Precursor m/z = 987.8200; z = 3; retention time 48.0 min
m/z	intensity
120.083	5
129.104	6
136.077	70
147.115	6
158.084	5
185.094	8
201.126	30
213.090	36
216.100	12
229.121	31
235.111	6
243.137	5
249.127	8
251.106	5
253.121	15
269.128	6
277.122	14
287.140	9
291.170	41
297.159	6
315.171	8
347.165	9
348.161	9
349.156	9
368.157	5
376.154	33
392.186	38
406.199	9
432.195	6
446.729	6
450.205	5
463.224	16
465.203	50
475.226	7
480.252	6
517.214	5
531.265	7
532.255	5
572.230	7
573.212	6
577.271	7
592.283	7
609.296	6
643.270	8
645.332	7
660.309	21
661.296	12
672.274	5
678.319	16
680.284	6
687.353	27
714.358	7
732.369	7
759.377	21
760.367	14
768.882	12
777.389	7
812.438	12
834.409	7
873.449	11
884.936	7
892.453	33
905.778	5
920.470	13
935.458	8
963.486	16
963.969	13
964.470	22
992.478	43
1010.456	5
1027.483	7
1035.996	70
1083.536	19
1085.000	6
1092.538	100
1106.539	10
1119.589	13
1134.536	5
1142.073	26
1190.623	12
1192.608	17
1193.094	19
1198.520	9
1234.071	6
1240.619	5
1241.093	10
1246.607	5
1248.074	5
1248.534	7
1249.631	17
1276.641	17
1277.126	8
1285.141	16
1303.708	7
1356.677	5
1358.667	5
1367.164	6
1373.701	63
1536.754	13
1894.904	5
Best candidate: DLYANTVLSGGTTM[Oxidation]YPGIADRMQKEIT (60%) or DLYANTVLSGGTTMYPGIADRM[Oxidation]QKEIT (30%)
Localization is not certain.
Measured neutral mass: 2960.438 Da
Identified fragments for the first candidate: 964.470 = y17 2+ | 1193.094 = y22 2+ | 1367.164 = y25 2+ | 229.121 = b2 | 392.186 = b3 | 463.224 = b4 | 577.271 = b5 | 678.319 = b6 | 777.389 = b7 | 1192.608 = b12 | 732.369 = y6-NH3 | 1027.483 = y19-H2O 2+ | 1276.641 = y24-H2O 2+ | 1277.126 = y24-NH3 2+ | 1358.667 = y25-NH3 2+ | 660.309 = b6-H2O | 661.296 = b6-NH3 | 759.377 = b7-H2O | 760.367 = b7-NH3 | 873.449 = b8-NH3 | 1356.677 = b25-NH3 2+ | 201.126 = a2 | 216.100 = GGT internal | 269.128 = ANT-H2O internal | 287.140 = ANT internal | 297.159 = NTV-H2O internal | 315.171 = NTV internal | 349.156 = YAN internal | 450.205 = YANT internal | 136.077 = Y immonium

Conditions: Derived from Homo sapiens. Fragmentation method: HCD.